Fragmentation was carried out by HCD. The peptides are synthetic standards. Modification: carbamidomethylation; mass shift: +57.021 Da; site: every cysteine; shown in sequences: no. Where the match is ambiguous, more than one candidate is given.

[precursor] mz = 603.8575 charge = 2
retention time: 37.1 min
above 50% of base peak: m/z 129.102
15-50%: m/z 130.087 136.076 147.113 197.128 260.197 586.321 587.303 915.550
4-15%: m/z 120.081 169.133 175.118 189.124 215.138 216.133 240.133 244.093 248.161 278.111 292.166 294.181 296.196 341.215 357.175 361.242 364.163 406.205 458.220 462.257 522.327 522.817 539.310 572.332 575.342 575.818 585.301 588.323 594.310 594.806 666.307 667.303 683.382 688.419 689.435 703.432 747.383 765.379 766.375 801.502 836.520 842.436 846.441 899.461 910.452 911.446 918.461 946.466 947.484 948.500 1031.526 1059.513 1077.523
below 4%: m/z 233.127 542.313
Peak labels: y1 at 147.113 | y2 at 260.197 | y4 at 462.257 | y5 at 575.342 | y6 at 688.419 | y7 at 801.502 | y8 at 915.550 | y9 2+ at 522.327 | b2 at 292.166 | b3 at 406.205 | y1-H2O at 129.102 | y1-NH3 at 130.087 | immonium Y at 136.076
Ranking:
1. YKNLLISDLK (99%)
Modifications: none
Formula: C56H95N13O16
Share of listed intensity explained: 41%
Residues whose order the peaks leave open: S7-D8